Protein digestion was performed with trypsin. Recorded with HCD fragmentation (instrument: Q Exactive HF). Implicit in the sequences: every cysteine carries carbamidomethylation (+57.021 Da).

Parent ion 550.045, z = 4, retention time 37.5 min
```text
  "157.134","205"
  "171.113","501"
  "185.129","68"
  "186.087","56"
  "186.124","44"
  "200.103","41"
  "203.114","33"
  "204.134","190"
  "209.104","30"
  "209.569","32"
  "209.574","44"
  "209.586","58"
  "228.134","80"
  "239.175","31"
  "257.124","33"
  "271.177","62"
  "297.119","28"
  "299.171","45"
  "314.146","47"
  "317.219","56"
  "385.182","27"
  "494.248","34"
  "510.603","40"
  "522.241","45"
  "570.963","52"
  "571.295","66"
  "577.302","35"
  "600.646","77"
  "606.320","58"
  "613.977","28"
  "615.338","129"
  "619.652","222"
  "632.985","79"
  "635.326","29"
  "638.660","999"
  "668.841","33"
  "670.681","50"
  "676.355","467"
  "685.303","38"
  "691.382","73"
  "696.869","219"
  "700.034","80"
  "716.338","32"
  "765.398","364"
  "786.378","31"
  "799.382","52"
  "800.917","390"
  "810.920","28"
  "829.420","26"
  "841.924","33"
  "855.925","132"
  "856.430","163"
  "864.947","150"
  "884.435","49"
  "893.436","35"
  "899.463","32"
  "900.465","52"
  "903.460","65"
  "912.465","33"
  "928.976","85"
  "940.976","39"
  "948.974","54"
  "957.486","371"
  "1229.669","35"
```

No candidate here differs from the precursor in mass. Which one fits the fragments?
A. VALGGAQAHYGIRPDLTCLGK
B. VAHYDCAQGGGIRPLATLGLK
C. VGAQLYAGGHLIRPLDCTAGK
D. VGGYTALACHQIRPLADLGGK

Result: A, VALGGAQAHYGIRPDLTCLGK.

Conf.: 0.99
Assignments:
y(2) +GK: 204.13
y(3) +L: 317.22
y(6) +LTC: 691.38
y(8) +PD: 903.46
y(11) +GIR: 1229.67
y(11)²⁺: 615.34
y(12)²⁺ +Y: 696.87
y(13)²⁺ +H: 765.40
y(13)³⁺: 510.60
y(14)²⁺ +A: 800.92
y(15)²⁺ +Q: 864.95
y(16)²⁺ +A: 900.47
y(16)³⁺: 600.65
y(17)²⁺ +G: 928.98
y(17)³⁺: 619.65
y(18)²⁺ +G: 957.49
y(18)³⁺: 638.66
y(19)³⁺ +L: 676.36
y(20)³⁺ +A: 700.03
b(2) +VA: 171.11
b(18)²⁺: 940.98
y(2)-H2O: 186.12
y(15)-NH3²⁺: 856.43
y(18)-NH3²⁺: 948.97
int. AL-CO: 157.13
int. AL: 185.13
int. GGA: 186.09
int. AQ: 200.10
int. AH: 209.10
int. LGG: 228.13
int. GAQ: 257.12
int. ALGG: 299.17
int. GGAQ: 314.15